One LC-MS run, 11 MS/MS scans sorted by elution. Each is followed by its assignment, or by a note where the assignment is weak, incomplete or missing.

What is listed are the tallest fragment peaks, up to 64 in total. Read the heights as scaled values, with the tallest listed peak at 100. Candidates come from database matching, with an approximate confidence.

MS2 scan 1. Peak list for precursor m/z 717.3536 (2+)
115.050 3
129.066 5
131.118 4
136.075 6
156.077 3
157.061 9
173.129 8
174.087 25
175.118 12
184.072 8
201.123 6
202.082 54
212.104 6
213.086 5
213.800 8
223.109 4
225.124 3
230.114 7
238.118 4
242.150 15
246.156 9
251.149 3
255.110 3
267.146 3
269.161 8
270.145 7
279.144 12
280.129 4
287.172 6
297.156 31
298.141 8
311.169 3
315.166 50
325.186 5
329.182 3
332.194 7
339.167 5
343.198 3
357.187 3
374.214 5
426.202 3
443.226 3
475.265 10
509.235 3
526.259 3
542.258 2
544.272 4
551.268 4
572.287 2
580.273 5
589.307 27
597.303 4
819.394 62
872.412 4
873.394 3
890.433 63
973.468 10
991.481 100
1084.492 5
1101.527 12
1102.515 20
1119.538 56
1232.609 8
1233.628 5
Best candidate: NSLQTATENTQAR
Confidence in the match: very high
PTMs: none
Molecular formula: C56H96N20O24
Bond coverage: 10 of 12
Species: Homo sapiens
Labelled peaks:
115.050 3 n/a
129.066 5 n/a
131.118 4 n/a
136.075 6 n/a
156.077 3 n/a
157.061 9 n/a
173.129 8 internal-SL-CO
174.087 25 a2
175.118 12 y1
184.072 8 b2-H2O
201.123 6 internal-SL
202.082 54 b2
212.104 6 internal-QT-H2O
213.086 5 n/a
213.800 8 n/a
223.109 4 n/a
225.124 3 n/a
230.114 7 internal-QT
238.118 4 n/a
242.150 15 internal-LQ
246.156 9 y2
251.149 3 n/a
255.110 3 n/a
267.146 3 n/a
269.161 8 n/a
270.145 7 n/a
279.144 12 n/a
280.129 4 n/a
287.172 6 a3
297.156 31 b3-H2O
298.141 8 b3-NH3
311.169 3 internal-SLQ-H2O
315.166 50 b3
325.186 5 internal-LQT-H2O
329.182 3 internal-SLQ
332.194 7 n/a
339.167 5 n/a
343.198 3 internal-LQT
357.187 3 y3-NH3
374.214 5 y3
426.202 3 b4-NH3
443.226 3 b4
475.265 10 y4
509.235 3 n/a
526.259 3 b5-H2O
542.258 2 n/a
544.272 4 b5
551.268 4 y10-H2O^2
572.287 2 n/a
580.273 5 n/a
589.307 27 y5
597.303 4 b6-H2O
819.394 62 y7
872.412 4 y8-H2O
873.394 3 n/a
890.433 63 y8
973.468 10 y9-H2O
991.481 100 y9
1084.492 5 n/a
1101.527 12 y10-H2O
1102.515 20 y10-NH3
1119.538 56 y10
1232.609 8 y11
1233.628 5 n/a

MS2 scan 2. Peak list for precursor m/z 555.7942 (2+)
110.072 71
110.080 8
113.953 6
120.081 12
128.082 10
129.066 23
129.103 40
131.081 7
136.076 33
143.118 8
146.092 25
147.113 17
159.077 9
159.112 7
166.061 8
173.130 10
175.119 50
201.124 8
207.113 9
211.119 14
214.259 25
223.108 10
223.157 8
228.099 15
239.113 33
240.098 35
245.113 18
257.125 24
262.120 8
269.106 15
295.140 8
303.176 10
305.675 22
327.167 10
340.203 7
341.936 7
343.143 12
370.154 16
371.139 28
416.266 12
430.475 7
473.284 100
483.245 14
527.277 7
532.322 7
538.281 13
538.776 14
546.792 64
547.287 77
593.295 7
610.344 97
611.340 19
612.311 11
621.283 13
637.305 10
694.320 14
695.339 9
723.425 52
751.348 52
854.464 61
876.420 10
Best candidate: QQMLHGLQR
Confidence in the match: very high
PTMs: none
Molecular formula: C46H79N17O13S
Bond coverage: 7 of 8
Species: Homo sapiens
Labelled peaks:
110.072 71 imm(H)
110.080 8 n/a
113.953 6 n/a
120.081 12 n/a
128.082 10 n/a
129.066 23 n/a
129.103 40 n/a
131.081 7 n/a
136.076 33 n/a
143.118 8 n/a
146.092 25 n/a
147.113 17 n/a
159.077 9 n/a
159.112 7 n/a
166.061 8 n/a
173.130 10 n/a
175.119 50 y1
201.124 8 n/a
207.113 9 n/a
211.119 14 n/a
214.259 25 n/a
223.108 10 n/a
223.157 8 n/a
228.099 15 n/a
239.113 33 b2-H2O
240.098 35 b2-NH3
245.113 18 n/a
257.125 24 b2
262.120 8 n/a
269.106 15 n/a
295.140 8 n/a
303.176 10 y2
305.675 22 y5^2
327.167 10 n/a
340.203 7 n/a
341.936 7 n/a
343.143 12 n/a
370.154 16 b3-H2O
371.139 28 b3-NH3
416.266 12 y3
430.475 7 n/a
473.284 100 y4
483.245 14 b4-H2O
527.277 7 n/a
532.322 7 n/a
538.281 13 n/a
538.776 14 n/a
546.792 64 p-H2O^2
547.287 77 p-NH3^2
593.295 7 n/a
610.344 97 y5
611.340 19 n/a
612.311 11 n/a
621.283 13 b5-NH3
637.305 10 n/a
694.320 14 n/a
695.339 9 b6
723.425 52 y6
751.348 52 n/a
854.464 61 y7
876.420 10 n/a

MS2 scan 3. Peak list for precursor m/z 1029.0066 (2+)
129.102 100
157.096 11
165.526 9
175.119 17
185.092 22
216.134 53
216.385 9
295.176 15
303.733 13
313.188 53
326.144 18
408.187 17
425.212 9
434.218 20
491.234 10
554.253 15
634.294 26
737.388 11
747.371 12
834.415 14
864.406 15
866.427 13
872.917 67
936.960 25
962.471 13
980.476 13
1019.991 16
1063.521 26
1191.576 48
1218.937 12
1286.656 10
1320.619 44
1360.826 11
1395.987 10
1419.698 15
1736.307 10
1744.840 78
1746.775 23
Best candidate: PSKPGGNVEGATQSLAEQMR
Confidence in the match: very high
PTMs: none
Molecular formula: C84H141N27O31S
Bond coverage: 13 of 19
Species: Homo sapiens
Labelled peaks:
129.102 100 n/a
157.096 11 a2
165.526 9 n/a
175.119 17 y1
185.092 22 b2
216.134 53 internal-SK
216.385 9 n/a
295.176 15 b3-H2O
303.733 13 n/a
313.188 53 b3
326.144 18 internal-PGGN
408.187 17 n/a
425.212 9 internal-PGGNV
434.218 20 y3
491.234 10 n/a
554.253 15 internal-PGGNVE
634.294 26 y5
737.388 11 b8
747.371 12 y6
834.415 14 y7
864.406 15 y17-NH3^2
866.427 13 b9
872.917 67 y17^2
936.960 25 y18^2
962.471 13 y8
980.476 13 y19^2
1019.991 16 p-H2O^2
1063.521 26 y9
1191.576 48 y11
1218.937 12 n/a
1286.656 10 n/a
1320.619 44 y12
1360.826 11 n/a
1395.987 10 n/a
1419.698 15 y13
1736.307 10 n/a
1744.840 78 y17
1746.775 23 n/a

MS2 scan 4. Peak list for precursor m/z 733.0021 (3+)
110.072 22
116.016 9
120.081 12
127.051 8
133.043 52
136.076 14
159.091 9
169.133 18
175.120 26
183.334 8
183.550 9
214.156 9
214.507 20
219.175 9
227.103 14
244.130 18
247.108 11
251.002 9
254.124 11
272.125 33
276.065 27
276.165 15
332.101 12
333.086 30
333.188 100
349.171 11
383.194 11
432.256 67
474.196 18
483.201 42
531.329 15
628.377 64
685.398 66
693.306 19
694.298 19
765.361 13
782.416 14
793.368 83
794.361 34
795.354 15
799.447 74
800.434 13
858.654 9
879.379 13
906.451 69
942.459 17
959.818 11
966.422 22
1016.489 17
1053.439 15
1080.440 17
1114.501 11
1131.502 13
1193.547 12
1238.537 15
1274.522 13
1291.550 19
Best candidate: N[+0.9840]MVHPNVIC[+57.0215]DGC[+57.0215]NGPVVGTR
Confidence in the match: high
PTMs: deamidation on N1, carbamidomethylation on C9 and carbamidomethylation on C12
Molecular formula: C89H145N29O30S3
Bond coverage: 14 of 19
Species: Homo sapiens
Labelled peaks:
110.072 22 imm(H)
116.016 9 n/a
120.081 12 n/a
127.051 8 n/a
133.043 52 imm(C(cam))
136.076 14 n/a
159.091 9 n/a
169.133 18 n/a
175.120 26 y1
183.334 8 n/a
183.550 9 n/a
214.156 9 n/a
214.507 20 n/a
219.175 9 n/a
227.103 14 n/a
244.130 18 n/a
247.108 11 n/a
251.002 9 n/a
254.124 11 n/a
272.125 33 n/a
276.065 27 internal-C[+57.0215]D
276.165 15 y2
332.101 12 internal-GC[+57.0215]N
333.086 30 internal-C[+57.0215]DG
333.188 100 y3
349.171 11 n/a
383.194 11 n/a
432.256 67 y4
474.196 18 n/a
483.201 42 b4
531.329 15 y5
628.377 64 y6
685.398 66 y7
693.306 19 n/a
694.298 19 b6
765.361 13 n/a
782.416 14 y8-NH3
793.368 83 b7
794.361 34 n/a
795.354 15 n/a
799.447 74 y8
800.434 13 n/a
858.654 9 n/a
879.379 13 n/a
906.451 69 b8
942.459 17 y9-NH3
959.818 11 n/a
966.422 22 n/a
1016.489 17 y10
1053.439 15 n/a
1080.440 17 n/a
1114.501 11 y11-NH3
1131.502 13 n/a
1193.547 12 n/a
1238.537 15 b11
1274.522 13 y12-NH3
1291.550 19 y12

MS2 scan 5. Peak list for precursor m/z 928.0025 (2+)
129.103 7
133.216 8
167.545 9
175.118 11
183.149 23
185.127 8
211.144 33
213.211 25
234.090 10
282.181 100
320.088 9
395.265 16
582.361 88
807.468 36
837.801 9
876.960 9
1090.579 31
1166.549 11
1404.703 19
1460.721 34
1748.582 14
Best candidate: PLALGPESPGEPQPPQLK
Confidence in the match: high
PTMs: none
Molecular formula: C84H135N21O26
Bond coverage: 6 of 17
Species: Homo sapiens
Labelled peaks:
129.103 7 y1-H2O
133.216 8 n/a
167.545 9 n/a
175.118 11 n/a
183.149 23 a2
185.127 8 internal-LA
211.144 33 b2
213.211 25 n/a
234.090 10 n/a
282.181 100 b3
320.088 9 n/a
395.265 16 b4
582.361 88 y5
807.468 36 y7
837.801 9 n/a
876.960 9 n/a
1090.579 31 y10
1166.549 11 n/a
1404.703 19 n/a
1460.721 34 y14
1748.582 14 n/a

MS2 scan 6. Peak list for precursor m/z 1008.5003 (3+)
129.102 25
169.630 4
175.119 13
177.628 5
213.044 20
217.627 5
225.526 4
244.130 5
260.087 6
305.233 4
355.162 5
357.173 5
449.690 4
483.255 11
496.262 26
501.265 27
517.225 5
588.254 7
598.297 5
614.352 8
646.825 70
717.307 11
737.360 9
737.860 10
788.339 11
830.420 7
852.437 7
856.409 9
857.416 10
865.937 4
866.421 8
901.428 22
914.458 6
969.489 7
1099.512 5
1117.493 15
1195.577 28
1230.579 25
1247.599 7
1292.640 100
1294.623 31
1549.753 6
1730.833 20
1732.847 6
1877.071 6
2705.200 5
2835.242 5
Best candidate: KGDSEAEALSEIKDGSLPPELSC[+57.0215]IPSHR as its M+1 isotope
Confidence in the match: very high
PTMs: carbamidomethylation on C23
Molecular formula: C127H208N36O47S
Bond coverage: 14 of 27
Species: Homo sapiens
Labelled peaks:
129.102 25 n/a
169.630 4 n/a
175.119 13 y1
177.628 5 n/a
213.044 20 n/a
217.627 5 n/a
225.526 4 n/a
244.130 5 internal-KD
260.087 6 internal-GDS
305.233 4 n/a
355.162 5 n/a
357.173 5 n/a
449.690 4 n/a
483.255 11 n/a
496.262 26 y4
501.265 27 n/a
517.225 5 b5
588.254 7 b6
598.297 5 y10^2
614.352 8 n/a
646.825 70 y11^2
717.307 11 b7
737.360 9 b14^2
737.860 10 b14^2 iso1
788.339 11 b8
830.420 7 n/a
852.437 7 n/a
856.409 9 y7
857.416 10 b17-NH3^2
865.937 4 b17^2
866.421 8 n/a
901.428 22 b9
914.458 6 b18^2
969.489 7 y8
1099.512 5 n/a
1117.493 15 b11
1195.577 28 y10
1230.579 25 b12
1247.599 7 n/a
1292.640 100 y11
1294.623 31 n/a
1549.753 6 y14
1730.833 20 b17
1732.847 6 n/a
1877.071 6 n/a
2705.200 5 n/a
2835.242 5 n/a

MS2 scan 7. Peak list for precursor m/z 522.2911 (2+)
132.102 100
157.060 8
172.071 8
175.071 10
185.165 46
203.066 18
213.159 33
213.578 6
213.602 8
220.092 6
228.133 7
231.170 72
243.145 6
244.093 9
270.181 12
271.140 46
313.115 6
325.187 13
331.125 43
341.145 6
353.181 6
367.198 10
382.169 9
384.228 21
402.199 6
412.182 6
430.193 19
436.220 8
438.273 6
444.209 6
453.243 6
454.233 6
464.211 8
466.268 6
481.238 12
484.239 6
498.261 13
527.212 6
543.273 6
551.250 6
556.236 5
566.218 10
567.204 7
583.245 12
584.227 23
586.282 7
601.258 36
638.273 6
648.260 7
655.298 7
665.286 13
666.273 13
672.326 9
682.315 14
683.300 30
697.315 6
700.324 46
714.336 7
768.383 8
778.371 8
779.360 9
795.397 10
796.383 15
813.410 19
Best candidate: SDQVNGVLVL
Confidence in the match: very high
PTMs: none
Molecular formula: C45H78N12O16
Bond coverage: 7 of 9
Species: Homo sapiens
Labelled peaks:
132.102 100 y1
157.060 8 n/a
172.071 8 internal-NG
175.071 10 a2
185.165 46 n/a
203.066 18 b2
213.159 33 y2-H2O
213.578 6 n/a
213.602 8 n/a
220.092 6 n/a
228.133 7 internal-QV
231.170 72 y2
243.145 6 n/a
244.093 9 internal-DQ
270.181 12 internal-GVL
271.140 46 internal-VNG
313.115 6 b3-H2O
325.187 13 n/a
331.125 43 b3
341.145 6 n/a
353.181 6 n/a
367.198 10 n/a
382.169 9 n/a
384.228 21 n/a
402.199 6 a4
412.182 6 b4-H2O
430.193 19 b4
436.220 8 n/a
438.273 6 n/a
444.209 6 n/a
453.243 6 n/a
454.233 6 n/a
464.211 8 n/a
466.268 6 n/a
481.238 12 n/a
484.239 6 n/a
498.261 13 n/a
527.212 6 b5-NH3
543.273 6 n/a
551.250 6 n/a
556.236 5 n/a
566.218 10 n/a
567.204 7 n/a
583.245 12 b6-H2O
584.227 23 b6-NH3
586.282 7 n/a
601.258 36 b6
638.273 6 n/a
648.260 7 n/a
655.298 7 n/a
665.286 13 n/a
666.273 13 n/a
672.326 9 a7
682.315 14 b7-H2O
683.300 30 b7-NH3
697.315 6 n/a
700.324 46 b7
714.336 7 n/a
768.383 8 n/a
778.371 8 n/a
779.360 9 n/a
795.397 10 b8-H2O
796.383 15 b8-NH3
813.410 19 b8

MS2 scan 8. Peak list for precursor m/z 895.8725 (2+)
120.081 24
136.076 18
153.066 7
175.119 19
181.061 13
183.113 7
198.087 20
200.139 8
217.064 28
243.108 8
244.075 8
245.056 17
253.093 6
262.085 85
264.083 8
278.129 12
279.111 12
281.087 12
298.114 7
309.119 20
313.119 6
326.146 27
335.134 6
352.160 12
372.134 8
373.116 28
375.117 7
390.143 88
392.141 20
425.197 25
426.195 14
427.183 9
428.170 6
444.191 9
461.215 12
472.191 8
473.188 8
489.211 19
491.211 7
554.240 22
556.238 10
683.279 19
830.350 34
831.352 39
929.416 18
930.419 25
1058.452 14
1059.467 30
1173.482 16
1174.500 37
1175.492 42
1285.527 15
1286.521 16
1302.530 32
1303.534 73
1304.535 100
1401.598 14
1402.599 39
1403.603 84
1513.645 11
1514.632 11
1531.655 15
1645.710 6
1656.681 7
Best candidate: M[+15.9949]NQVEDEVFEEFCR
Confidence in the match: very high
PTMs: oxidation on M1
Molecular formula: C75H111N19O28S2
Bond coverage: 12 of 13
Species: Homo sapiens
Labelled peaks:
120.081 24 imm(F)
136.076 18 n/a
153.066 7 n/a
175.119 19 y1
181.061 13 n/a
183.113 7 n/a
198.087 20 b2-CH4SO
200.139 8 n/a
217.064 28 n/a
243.108 8 n/a
244.075 8 b2-H2O
245.056 17 b2-NH3
253.093 6 n/a
262.085 85 b2
264.083 8 n/a
278.129 12 y2
279.111 12 n/a
281.087 12 n/a
298.114 7 n/a
309.119 20 n/a
313.119 6 n/a
326.146 27 b3-CH4SO
335.134 6 n/a
352.160 12 n/a
372.134 8 b3-H2O
373.116 28 b3-NH3
375.117 7 n/a
390.143 88 b3
392.141 20 n/a
425.197 25 y3
426.195 14 n/a
427.183 9 n/a
428.170 6 n/a
444.191 9 n/a
461.215 12 a4
472.191 8 b4-NH3
473.188 8 internal-VEDE
489.211 19 b4
491.211 7 internal-DEVF
554.240 22 y4
556.238 10 n/a
683.279 19 y5
830.350 34 y6
831.352 39 n/a
929.416 18 y7
930.419 25 n/a
1058.452 14 y8
1059.467 30 n/a
1173.482 16 y9
1174.500 37 n/a
1175.492 42 n/a
1285.527 15 n/a
1286.521 16 n/a
1302.530 32 y10
1303.534 73 n/a
1304.535 100 n/a
1401.598 14 y11
1402.599 39 n/a
1403.603 84 n/a
1513.645 11 n/a
1514.632 11 n/a
1531.655 15 n/a
1645.710 6 n/a
1656.681 7 n/a

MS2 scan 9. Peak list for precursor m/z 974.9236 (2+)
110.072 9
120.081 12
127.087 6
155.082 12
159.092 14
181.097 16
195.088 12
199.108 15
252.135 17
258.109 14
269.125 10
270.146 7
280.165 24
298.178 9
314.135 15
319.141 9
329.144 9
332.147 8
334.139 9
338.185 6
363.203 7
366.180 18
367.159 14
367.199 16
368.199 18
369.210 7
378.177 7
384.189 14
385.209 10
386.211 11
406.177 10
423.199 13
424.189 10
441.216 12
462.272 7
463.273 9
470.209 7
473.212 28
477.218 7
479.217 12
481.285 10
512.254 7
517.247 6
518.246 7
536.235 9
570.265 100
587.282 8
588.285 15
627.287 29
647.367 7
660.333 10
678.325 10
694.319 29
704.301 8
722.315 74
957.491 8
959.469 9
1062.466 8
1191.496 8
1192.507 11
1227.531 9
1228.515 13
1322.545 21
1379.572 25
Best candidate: HGHFGWPGWEMGPPGNW
Confidence in the match: very high
PTMs: none
Molecular formula: C93H113N25O21S
Bond coverage: 11 of 16
Species: Homo sapiens
Labelled peaks:
110.072 9 imm(H)
120.081 12 imm(F)
127.087 6 internal-PG-CO
155.082 12 internal-PG
159.092 14 imm(W)
181.097 16 n/a
195.088 12 b2
199.108 15 n/a
252.135 17 internal-GPP
258.109 14 n/a
269.125 10 internal-PGN
270.146 7 n/a
280.165 24 n/a
298.178 9 n/a
314.135 15 b3-H2O
319.141 9 y2
329.144 9 n/a
332.147 8 b3
334.139 9 n/a
338.185 6 n/a
363.203 7 n/a
366.180 18 n/a
367.159 14 n/a
367.199 16 n/a
368.199 18 n/a
369.210 7 n/a
378.177 7 n/a
384.189 14 n/a
385.209 10 n/a
386.211 11 n/a
406.177 10 n/a
423.199 13 n/a
424.189 10 n/a
441.216 12 n/a
462.272 7 n/a
463.273 9 n/a
470.209 7 n/a
473.212 28 y4
477.218 7 n/a
479.217 12 b4
481.285 10 n/a
512.254 7 n/a
517.247 6 n/a
518.246 7 n/a
536.235 9 b5
570.265 100 y5
587.282 8 n/a
588.285 15 n/a
627.287 29 y6
647.367 7 n/a
660.333 10 n/a
678.325 10 n/a
694.319 29 a6
704.301 8 b6-H2O
722.315 74 b6
957.491 8 n/a
959.469 9 n/a
1062.466 8 b9
1191.496 8 b10
1192.507 11 b10 iso1
1227.531 9 y11
1228.515 13 n/a
1322.545 21 b11
1379.572 25 b12

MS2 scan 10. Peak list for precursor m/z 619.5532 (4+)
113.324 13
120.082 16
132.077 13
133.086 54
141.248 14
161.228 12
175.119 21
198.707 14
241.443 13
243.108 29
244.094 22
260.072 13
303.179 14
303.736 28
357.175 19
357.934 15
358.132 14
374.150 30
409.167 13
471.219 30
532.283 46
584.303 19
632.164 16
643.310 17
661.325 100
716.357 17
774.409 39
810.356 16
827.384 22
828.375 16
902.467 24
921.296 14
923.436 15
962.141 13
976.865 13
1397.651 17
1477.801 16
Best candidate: INNEIDQLMNQMQQIETQQR as its M+1 isotope
Confidence in the match: high
PTMs: none
Molecular formula: C100H168N32O37S2
Bond coverage: 9 of 19
Species: Homo sapiens
Labelled peaks:
113.324 13 n/a
120.082 16 n/a
132.077 13 n/a
133.086 54 n/a
141.248 14 n/a
161.228 12 n/a
175.119 21 y1
198.707 14 n/a
241.443 13 n/a
243.108 29 internal-NQ
244.094 22 internal-NE
260.072 13 n/a
303.179 14 y2
303.736 28 n/a
357.175 19 internal-NEI
357.934 15 n/a
358.132 14 n/a
374.150 30 internal-MNQ
409.167 13 n/a
471.219 30 b4
532.283 46 y4
584.303 19 b5
632.164 16 n/a
643.310 17 y5-H2O
661.325 100 y5
716.357 17 n/a
774.409 39 y6
810.356 16 b7-NH3
827.384 22 b7
828.375 16 n/a
902.467 24 y7
921.296 14 n/a
923.436 15 n/a
962.141 13 n/a
976.865 13 n/a
1397.651 17 n/a
1477.801 16 n/a

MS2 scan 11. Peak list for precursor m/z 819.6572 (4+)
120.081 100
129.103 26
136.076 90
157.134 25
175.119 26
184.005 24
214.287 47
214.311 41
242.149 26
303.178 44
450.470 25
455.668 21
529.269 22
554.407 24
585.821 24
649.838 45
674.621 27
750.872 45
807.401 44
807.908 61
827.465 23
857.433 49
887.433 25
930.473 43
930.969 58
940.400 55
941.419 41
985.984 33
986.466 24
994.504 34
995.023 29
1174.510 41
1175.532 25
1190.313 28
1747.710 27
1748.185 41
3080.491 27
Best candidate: N[+0.9840]GSGKSNFFYAIQFVLSDEFSHLRPEQR as its M+1 isotope
Confidence in the match: moderate
Other candidates: NGSGKSN[+0.9840]FFYAIQFVLSDEFSHLRPEQR as its M+1 isotope (very low)
Species: Homo sapiens
Labelled peaks, assuming the first:
120.081 100 imm(F)
129.103 26 n/a
136.076 90 imm(Y)
157.134 25 n/a
175.119 26 y1
184.005 24 n/a
214.287 47 n/a
214.311 41 n/a
242.149 26 internal-IQ
303.178 44 y2
450.470 25 n/a
455.668 21 n/a
529.269 22 y4
554.407 24 n/a
585.821 24 n/a
649.838 45 y10^2
674.621 27 n/a
750.872 45 y12^2
807.401 44 y13^2
807.908 61 y13^2 iso1
827.465 23 n/a
857.433 49 n/a
887.433 25 n/a
930.473 43 y15^2
930.969 58 y15^2 iso1
940.400 55 b9
941.419 41 n/a
985.984 33 y16-NH3^2
986.466 24 n/a
994.504 34 y16^2
995.023 29 n/a
1174.510 41 b11
1175.532 25 n/a
1190.313 28 n/a
1747.710 27 n/a
1748.185 41 n/a
3080.491 27 n/a

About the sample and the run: Sample origin: Homo sapiens. Sample details: material: nuclear extract; genotype: doxycycline-inducible 3xFlag-VCX3A; extract: anti-Flag immunoprecipitate. The digest was prepared with trypsin. MS/MS on Q Exactive HF, fragmentation by HCD.